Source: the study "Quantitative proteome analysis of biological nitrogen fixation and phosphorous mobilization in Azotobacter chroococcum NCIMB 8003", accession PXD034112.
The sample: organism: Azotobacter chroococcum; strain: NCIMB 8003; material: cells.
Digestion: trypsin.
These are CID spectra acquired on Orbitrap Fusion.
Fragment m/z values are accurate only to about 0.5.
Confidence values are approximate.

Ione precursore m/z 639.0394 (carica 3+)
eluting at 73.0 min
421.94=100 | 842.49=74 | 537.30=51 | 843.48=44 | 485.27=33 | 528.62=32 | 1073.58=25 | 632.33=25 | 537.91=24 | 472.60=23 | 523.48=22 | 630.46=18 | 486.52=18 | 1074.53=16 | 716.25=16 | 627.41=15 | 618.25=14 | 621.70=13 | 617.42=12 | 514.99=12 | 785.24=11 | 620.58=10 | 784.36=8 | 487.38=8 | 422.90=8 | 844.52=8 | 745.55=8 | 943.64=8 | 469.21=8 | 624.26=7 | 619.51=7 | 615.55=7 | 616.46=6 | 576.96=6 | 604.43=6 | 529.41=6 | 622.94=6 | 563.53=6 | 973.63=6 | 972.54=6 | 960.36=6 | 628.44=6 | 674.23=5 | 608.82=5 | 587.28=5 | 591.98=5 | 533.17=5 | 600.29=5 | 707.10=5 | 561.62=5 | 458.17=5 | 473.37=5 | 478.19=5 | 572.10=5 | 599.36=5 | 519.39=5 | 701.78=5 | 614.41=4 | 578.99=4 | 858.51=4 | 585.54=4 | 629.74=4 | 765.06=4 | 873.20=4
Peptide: NKILFENLTPLFPNVR
Confidence: 0.99
Modifications: none | Explained intensity: 55% | Bond coverage: 5 of 15 | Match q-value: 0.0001 | Precursor neutral mass: 1914.096 Da | Order not shown by the fragments: N1-L4, F5-L8, P10-L11, P13-R16
Marked peaks:
421.94  y7 2+
469.21  b4
472.60  y8 2+
485.27  y4
528.62  y9 2+ or b9-H2O 2+
537.30  b9 2+
599.36  b5-NH3
632.33  y5
716.25  b12 2+
842.49  y7
843.48  y7 iso1
943.64  y8
972.54  b8
1073.58  b9
1074.53  b9 iso1